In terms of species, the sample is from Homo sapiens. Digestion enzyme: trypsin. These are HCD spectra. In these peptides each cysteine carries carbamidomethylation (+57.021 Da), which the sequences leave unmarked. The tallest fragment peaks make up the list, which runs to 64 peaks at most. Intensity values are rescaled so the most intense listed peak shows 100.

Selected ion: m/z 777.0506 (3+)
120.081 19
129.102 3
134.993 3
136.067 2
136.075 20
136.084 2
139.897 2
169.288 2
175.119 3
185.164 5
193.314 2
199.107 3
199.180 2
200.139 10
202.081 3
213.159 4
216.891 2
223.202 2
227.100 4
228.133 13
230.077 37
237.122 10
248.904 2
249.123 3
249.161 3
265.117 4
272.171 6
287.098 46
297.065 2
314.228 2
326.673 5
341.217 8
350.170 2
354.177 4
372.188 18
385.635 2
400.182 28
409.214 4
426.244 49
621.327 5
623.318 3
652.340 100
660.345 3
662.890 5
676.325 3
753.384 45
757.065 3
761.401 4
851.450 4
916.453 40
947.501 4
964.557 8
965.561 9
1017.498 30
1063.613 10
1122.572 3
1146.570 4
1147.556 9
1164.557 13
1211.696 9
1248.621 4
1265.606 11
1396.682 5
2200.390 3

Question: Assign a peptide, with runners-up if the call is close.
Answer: NDGIIYSTSLTFTYTPEPGPR, firm, 99%

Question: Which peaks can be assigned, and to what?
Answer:
mz,ion
652.340,y(6)+
426.244,y(4)+
287.098,b(3)+
753.384,y(7)+
916.453,y(8)+
230.077,b(2)+
1017.498,y(9)+
400.182,b(4)+
136.075,Y immonium
120.081,F immonium
372.188,a(4)+
1164.557,y(10)+
1265.606,y(11)+
237.122,internal-TY-CO
1147.556,b(11)-H2O+
272.171,y(2)+
326.673,y(6)++
409.214,y(4)-NH3+
265.117,internal-TY
227.100,internal-PE
249.123,internal-TF
676.325,b(6)+
202.081,a(2)+
199.107,internal-TP
175.119,y(1)+
350.170,internal-TFT

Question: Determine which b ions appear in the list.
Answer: b2, b3, b4 and b6.

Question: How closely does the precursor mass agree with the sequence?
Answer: Expected m/z 777.0497; deviation +1.1 ppm.